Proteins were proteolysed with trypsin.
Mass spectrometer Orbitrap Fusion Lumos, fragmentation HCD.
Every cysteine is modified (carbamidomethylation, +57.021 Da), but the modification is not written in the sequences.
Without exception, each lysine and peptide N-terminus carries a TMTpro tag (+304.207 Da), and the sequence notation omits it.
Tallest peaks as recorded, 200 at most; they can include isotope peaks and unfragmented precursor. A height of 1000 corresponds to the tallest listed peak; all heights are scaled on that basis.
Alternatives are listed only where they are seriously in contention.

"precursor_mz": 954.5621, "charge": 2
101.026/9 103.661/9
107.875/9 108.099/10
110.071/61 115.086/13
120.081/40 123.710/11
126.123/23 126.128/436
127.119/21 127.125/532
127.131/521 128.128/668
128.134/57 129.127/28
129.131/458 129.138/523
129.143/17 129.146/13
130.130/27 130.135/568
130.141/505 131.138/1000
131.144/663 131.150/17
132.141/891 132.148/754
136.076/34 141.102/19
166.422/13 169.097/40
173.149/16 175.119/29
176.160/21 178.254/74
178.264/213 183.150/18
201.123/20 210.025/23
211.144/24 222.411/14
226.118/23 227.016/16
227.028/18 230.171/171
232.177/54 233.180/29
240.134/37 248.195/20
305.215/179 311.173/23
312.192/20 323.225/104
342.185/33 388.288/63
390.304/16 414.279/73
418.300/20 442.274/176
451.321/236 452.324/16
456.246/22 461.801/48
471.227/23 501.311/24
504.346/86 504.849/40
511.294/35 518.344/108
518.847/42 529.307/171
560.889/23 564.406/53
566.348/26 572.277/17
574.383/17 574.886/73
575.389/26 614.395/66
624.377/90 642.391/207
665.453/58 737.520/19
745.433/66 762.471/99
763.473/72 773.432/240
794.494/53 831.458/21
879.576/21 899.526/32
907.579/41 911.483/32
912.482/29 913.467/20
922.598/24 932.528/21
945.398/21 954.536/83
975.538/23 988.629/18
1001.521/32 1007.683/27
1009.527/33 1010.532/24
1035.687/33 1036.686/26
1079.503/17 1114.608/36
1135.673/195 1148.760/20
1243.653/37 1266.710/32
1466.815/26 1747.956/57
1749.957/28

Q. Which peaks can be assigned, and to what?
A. 110.071 -> H immonium, 126.123 -> tag reporter, 126.128 -> tag reporter, 127.119 -> tag reporter, 127.125 -> tag reporter, 127.131 -> tag reporter, 128.128 -> tag reporter, 128.134 -> tag reporter, 129.127 -> tag reporter, 129.131 -> tag reporter, 129.138 -> tag reporter, 129.143 -> tag reporter, 129.146 -> tag reporter, 130.130 -> tag reporter, 130.135 -> tag reporter, 130.141 -> tag reporter, 131.138 -> tag reporter, 131.144 -> tag reporter, 131.150 -> tag reporter, 132.141 -> tag reporter, 132.148 -> tag reporter, 201.123 -> int. SL, 305.215 -> tag ion, 342.185 -> int. LMP, 414.279 -> a1, 442.274 -> b1, 451.321 -> y1, 452.324 -> y1 iso1, 471.227 -> int. PMLE, 501.311 -> a2, 511.294 -> b2-H2O, 529.307 -> b2, 564.406 -> y2, 572.277 -> int. PMLET, 614.395 -> a3, 624.377 -> b3-H2O, 642.391 -> b3, 665.453 -> y3, 745.433 -> a4, 773.432 -> b4, 794.494 -> y4, 907.579 -> y5, 1001.521 -> b6, 1114.608 -> b7, 1135.673 -> y7, 1243.653 -> b8, 1266.710 -> y8

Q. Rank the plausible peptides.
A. HSLMPMLETLK (90%)

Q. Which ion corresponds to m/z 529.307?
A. Peak m/z 529.307 -> b2: the first 2 residues (HS), charge 1+.

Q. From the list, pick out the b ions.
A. b1, b2, b3, b4, b6, b7 and b8.